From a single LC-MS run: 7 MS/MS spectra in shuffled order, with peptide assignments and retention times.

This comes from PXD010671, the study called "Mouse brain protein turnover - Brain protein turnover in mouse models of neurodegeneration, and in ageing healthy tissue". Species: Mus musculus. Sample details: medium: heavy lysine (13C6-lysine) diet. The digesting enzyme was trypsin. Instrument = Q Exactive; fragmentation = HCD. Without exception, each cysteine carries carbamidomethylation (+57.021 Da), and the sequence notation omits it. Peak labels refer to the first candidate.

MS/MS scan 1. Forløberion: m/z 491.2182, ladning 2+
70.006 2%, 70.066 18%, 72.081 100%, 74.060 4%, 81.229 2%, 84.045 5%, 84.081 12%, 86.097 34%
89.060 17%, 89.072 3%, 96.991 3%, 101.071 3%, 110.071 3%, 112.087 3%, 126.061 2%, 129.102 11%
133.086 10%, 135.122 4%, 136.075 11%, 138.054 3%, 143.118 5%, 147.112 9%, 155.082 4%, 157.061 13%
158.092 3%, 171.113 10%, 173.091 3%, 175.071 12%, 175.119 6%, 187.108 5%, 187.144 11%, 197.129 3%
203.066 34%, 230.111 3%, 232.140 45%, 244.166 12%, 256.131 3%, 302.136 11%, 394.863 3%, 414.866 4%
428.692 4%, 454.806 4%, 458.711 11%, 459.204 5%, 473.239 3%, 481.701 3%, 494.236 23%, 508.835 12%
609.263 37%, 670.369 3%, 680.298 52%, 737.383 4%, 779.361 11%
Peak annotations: 175.119: y1 +R; 232.140: y2 +G; 494.236: y4 +FD; 609.263: y5 +D; 680.298: y6 +A; 779.361: y7 +V; 203.066: b2 +SD; 302.136: b3 +V; 158.092: y1-NH3; 175.071: a2; 143.118: VA-CO internal; 171.113: VA internal; 72.081: immonium V; 112.087: immonium R-NH3
Potential peptides:
#1 SDVADFDGR | confident
Retention time: 30.6 min

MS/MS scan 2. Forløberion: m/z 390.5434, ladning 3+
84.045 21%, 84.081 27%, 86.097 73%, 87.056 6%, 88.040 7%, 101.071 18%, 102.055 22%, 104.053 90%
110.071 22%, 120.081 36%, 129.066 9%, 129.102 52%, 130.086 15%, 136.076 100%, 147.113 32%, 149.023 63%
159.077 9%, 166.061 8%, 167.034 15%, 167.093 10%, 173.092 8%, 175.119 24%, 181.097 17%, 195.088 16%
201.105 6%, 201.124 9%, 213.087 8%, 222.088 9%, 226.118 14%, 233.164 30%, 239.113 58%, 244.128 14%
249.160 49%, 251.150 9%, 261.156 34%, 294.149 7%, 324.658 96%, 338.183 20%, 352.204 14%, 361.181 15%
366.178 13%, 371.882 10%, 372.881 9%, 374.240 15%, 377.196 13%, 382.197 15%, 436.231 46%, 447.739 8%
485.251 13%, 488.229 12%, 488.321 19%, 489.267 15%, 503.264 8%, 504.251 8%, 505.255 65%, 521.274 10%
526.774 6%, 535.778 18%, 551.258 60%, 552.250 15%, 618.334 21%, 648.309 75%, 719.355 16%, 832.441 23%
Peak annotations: 147.113: y1 +K; 261.156: y2 +N; 374.240: y3 +L; 489.267: y4 +D; 719.355: y6 +TE; 832.441: y7 +L; 485.251: y8^2 +H; 535.778: y9^2 +T; 201.124: b2 +VT; 338.183: b3 +H; 129.102: y1-H2O; 130.086: y1-NH3; 244.128: y2-NH3; 526.774: y9-H2O^2; 84.045: immonium E-H2O; 84.081: immonium K-NH3; 86.097: immonium L/I; 87.056: immonium N; 88.040: immonium D; 102.055: immonium E; 110.071: immonium H
Potential peptides:
#1 VTHLTEDLNK | confident
Retention time: 36.7 min

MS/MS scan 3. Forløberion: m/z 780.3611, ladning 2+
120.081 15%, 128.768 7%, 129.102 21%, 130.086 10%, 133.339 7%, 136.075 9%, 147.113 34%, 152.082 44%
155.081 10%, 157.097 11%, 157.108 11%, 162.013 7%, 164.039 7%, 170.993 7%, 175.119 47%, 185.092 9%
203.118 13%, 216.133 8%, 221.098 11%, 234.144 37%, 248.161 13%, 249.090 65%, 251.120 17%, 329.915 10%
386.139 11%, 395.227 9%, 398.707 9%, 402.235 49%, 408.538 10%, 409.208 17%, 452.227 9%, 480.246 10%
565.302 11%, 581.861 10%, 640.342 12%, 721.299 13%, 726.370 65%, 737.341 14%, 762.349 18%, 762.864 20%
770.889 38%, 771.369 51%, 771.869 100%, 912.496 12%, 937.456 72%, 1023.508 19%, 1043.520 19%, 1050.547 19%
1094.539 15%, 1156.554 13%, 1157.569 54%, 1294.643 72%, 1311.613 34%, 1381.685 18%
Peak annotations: 147.113: y1 +K; 409.208: y3 +FD; 480.246: y4 +A; 737.341: y6 +QE; 937.456: y8 +SL; 1050.547: y9 +I; 1311.613: y11 +TC; 249.090: b2 +M(ox)T; 129.102: y1-H2O; 130.086: y1-NH3; 185.092: b2-CH4SO; 221.098: a2; 120.081: immonium F
Potential peptides:
#1 M(ox)TTCISLQEAFDK | confident
Retention time: 44.6 min

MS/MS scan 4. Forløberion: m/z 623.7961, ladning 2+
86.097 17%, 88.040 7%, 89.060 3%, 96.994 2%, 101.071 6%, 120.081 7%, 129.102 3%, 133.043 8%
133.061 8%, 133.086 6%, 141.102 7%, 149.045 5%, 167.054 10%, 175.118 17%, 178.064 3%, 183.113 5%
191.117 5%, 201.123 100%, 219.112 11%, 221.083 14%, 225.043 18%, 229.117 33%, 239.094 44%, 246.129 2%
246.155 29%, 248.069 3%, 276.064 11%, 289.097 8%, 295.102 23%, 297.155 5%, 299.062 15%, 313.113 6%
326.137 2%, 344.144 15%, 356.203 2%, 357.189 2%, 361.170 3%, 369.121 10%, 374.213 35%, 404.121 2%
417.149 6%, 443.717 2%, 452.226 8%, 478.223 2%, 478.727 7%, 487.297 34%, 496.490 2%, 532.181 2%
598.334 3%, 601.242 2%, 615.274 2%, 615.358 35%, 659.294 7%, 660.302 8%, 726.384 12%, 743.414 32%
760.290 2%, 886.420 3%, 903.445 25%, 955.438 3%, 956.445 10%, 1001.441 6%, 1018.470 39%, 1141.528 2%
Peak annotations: 175.118: y1 +R; 246.155: y2 +A; 374.213: y3 +Q; 487.297: y4 +L; 615.358: y5 +Q; 743.414: y6 +Q; 903.445: y7 +C; 452.226: y7^2; 1018.470: y8 +D; 229.117: b2 +DL; 344.144: b3 +D; 760.290: b6 +CQQ; 1001.441: b8 +LQ; 356.203: y3-H2O; 357.189: y3-NH3; 598.334: y5-NH3; 726.384: y6-NH3; 886.420: y7-NH3; 443.717: y7-NH3^2; 326.137: b3-H2O; 88.040: a1; 201.123: a2; 248.069: DC-CO internal; 276.064: DC internal; 289.097: CQ internal; 404.121: DCQ internal; 532.181: DCQQ internal; 86.097: immonium L/I; 101.071: immonium Q; 133.043: immonium C(cam)
Potential peptides:
#1 DLDCQQLQAR | confident
Retention time: 31.7 min

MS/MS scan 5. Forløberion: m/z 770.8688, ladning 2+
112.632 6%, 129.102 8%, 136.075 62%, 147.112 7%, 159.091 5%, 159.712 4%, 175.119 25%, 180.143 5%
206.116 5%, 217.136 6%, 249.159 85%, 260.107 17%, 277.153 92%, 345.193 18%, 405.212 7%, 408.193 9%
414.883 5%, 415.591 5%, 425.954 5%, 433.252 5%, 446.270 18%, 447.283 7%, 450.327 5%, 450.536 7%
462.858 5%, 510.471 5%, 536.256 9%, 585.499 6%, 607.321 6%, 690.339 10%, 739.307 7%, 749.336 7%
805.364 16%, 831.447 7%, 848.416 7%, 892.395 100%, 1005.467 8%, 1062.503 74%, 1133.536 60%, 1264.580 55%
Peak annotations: 175.119: y1 +R; 446.270: y4 +SLA; 690.339: y6 +ED; 805.364: y7 +D; 892.395: y8 +S; 1062.503: y10 +GI; 1133.536: y11 +A; 1264.580: y12 +M; 277.153: b2 +YL; 408.193: b3 +M; 536.256: b5 +AG; 249.159: a2; 260.107: MAG internal; 136.075: immonium Y
Potential peptides:
#1 YLMAGISDEDSLAR | confident
Retention time: 48.1 min

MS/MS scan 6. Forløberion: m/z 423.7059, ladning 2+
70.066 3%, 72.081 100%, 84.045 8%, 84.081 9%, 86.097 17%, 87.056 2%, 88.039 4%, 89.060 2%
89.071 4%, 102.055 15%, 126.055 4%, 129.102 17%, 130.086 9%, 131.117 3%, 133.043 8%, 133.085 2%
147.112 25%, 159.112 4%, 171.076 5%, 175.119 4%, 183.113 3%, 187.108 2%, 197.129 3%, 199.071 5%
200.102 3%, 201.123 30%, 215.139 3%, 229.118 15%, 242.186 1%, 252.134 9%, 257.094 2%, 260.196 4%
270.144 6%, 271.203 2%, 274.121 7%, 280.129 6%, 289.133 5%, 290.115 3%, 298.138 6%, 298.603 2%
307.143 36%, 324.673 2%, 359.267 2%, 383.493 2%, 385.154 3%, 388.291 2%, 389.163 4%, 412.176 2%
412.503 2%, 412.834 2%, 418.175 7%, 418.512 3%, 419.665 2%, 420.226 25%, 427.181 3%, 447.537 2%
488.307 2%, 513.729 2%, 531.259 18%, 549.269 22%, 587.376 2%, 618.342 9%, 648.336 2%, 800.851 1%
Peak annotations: 147.112: y1 +K; 307.143: y2 +C; 420.226: y3 +L; 549.269: y4 +E; 648.336: y5 +V; 324.673: y5^2; 199.071: b2 +(pyro)-QS; 298.138: b3 +V; 427.181: b4 +E; 129.102: y1-H2O; 130.086: y1-NH3; 289.133: y2-H2O; 290.115: y2-NH3; 531.259: y4-H2O; 280.129: b3-H2O; 84.045: a1; 171.076: a2; 270.144: a3; 159.112: SV-CO internal; 187.108: SV internal; 201.123: VE-CO internal; 229.118: VE internal; 274.121: LC internal; 72.081: immonium V; 84.081: immonium K-NH3; 86.097: immonium L/I; 102.055: immonium E; 133.043: immonium C(cam)
Potential peptides:
#1 (pyro)-QSVELCK | confident
Retention time: 30.8 min

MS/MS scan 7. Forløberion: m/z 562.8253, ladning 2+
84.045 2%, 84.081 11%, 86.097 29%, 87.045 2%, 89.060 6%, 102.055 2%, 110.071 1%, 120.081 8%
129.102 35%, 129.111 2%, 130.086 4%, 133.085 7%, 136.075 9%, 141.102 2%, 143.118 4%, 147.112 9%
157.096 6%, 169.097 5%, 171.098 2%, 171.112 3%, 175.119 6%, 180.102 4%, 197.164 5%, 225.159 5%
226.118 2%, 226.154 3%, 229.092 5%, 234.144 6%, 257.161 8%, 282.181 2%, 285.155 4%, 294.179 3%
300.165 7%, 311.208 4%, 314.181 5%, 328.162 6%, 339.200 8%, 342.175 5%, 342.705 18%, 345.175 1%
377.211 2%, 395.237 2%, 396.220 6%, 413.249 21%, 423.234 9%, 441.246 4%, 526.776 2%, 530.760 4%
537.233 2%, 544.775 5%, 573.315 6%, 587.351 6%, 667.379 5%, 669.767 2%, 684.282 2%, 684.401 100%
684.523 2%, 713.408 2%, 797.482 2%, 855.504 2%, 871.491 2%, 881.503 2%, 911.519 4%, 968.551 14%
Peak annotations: 175.119: y1 +R; 377.211: y3 +TT; 587.351: y5 +PI; 684.401: y6 +P; 342.705: y6^2; 797.482: y7 +I; 911.519: y9 +GG; 968.551: y10 +G; 157.096: b2 +GV; 328.162: b5 +GGG; 441.246: b6 +I; 667.379: y6-NH3; 423.234: b6-H2O; 129.102: a2; 300.165: a5; 413.249: a6; 143.118: GI-CO internal; 171.112: GI internal; 285.155: GGGI internal; 86.097: immonium L/I
Potential peptides:
#1 GVGGGIPPITTR | confident
Retention time: 40.1 min